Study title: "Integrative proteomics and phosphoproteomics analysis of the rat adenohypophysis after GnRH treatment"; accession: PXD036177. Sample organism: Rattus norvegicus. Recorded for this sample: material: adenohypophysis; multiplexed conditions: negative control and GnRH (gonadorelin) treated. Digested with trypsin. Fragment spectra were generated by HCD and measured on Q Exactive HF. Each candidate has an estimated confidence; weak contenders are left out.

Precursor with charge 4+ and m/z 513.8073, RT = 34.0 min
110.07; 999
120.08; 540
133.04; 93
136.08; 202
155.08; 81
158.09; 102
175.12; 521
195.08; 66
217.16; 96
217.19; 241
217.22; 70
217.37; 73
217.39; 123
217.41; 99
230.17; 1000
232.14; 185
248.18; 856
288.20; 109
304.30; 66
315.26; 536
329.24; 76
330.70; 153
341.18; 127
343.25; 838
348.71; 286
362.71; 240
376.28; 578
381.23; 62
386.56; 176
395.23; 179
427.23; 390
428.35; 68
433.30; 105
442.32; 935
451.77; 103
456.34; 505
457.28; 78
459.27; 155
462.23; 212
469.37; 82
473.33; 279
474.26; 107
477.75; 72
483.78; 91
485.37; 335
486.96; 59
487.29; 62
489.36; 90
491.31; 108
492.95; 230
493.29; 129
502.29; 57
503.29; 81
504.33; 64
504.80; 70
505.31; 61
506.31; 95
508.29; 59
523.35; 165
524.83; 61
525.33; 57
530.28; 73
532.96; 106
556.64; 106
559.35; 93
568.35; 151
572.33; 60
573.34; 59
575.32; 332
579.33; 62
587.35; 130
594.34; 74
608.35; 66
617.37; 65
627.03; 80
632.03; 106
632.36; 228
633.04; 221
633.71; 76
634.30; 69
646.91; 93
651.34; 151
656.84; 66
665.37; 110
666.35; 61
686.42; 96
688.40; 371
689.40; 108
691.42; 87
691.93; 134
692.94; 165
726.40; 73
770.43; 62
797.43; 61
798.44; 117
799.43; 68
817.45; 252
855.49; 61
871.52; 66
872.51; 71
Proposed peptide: [+229.1629]-IVAPIGDSPK[+229.1629]PPPQR + a sodium ion in place of a proton (+21.982 Da) (site open) - 90%
Peak annotations:
158.09 → y1-NH3+
175.12 → y1+
230.17 → tag ion
315.26 → a1+
343.25 → b1+
442.32 → b2+
485.37 → a3+
524.83 → y7++
559.35 → y8-H2O++
568.35 → y8++
594.34 → y5+
656.84 → y10-NH3++
665.37 → y10++
770.43 → y12++
797.43 → y13-NH3++
855.49 → y14++